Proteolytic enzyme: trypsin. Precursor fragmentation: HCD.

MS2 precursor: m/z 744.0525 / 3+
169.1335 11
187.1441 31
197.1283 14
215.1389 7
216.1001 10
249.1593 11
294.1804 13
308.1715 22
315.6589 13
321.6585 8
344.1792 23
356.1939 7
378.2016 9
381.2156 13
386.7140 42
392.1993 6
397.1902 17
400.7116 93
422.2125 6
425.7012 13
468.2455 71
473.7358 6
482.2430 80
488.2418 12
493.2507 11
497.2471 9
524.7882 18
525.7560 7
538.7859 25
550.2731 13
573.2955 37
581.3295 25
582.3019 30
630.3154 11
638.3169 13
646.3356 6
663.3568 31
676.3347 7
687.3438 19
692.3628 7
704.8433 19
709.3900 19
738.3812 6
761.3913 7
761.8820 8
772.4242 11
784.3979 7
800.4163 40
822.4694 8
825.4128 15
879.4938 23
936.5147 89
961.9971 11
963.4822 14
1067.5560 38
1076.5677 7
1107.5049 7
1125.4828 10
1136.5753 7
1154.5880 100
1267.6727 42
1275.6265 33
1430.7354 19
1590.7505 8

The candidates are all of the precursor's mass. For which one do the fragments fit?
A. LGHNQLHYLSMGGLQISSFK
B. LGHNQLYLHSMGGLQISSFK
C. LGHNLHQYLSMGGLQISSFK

A, i.e. LGHNQLHYLSMGGLQISSFK.

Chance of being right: 99%
Assignments:
1154.5880 → y11
400.7116 → b7++
936.5147 → y9
482.2430 → b8++
468.2455 → y4
1267.6727 → y12
800.4163 → b7
1067.5560 → y10
573.2955 → b10-H2O++
663.3568 → b6
582.3019 → b10++
581.3295 → y5
538.7859 → b9++
879.4938 → y8
308.1715 → b3
1430.7354 → y13
709.3900 → y6
704.8433 → b13++
825.4128 → b15++
963.4822 → b8
381.2156 → y3
550.2731 → b5
294.1804 → y2
493.2507 → int HNQL
961.9971 → y17++
772.4242 → a7
822.4694 → y7
1136.5753 → y11-H2O
784.3979 → y14++
692.3628 → y6-NH3
676.3347 → b12++
761.3913 → b14++
1076.5677 → b9
356.1939 → int NQL
646.3356 → b6-NH3
738.3812 → p-NH3+++
392.1993 → b7-NH3++
422.2125 → b4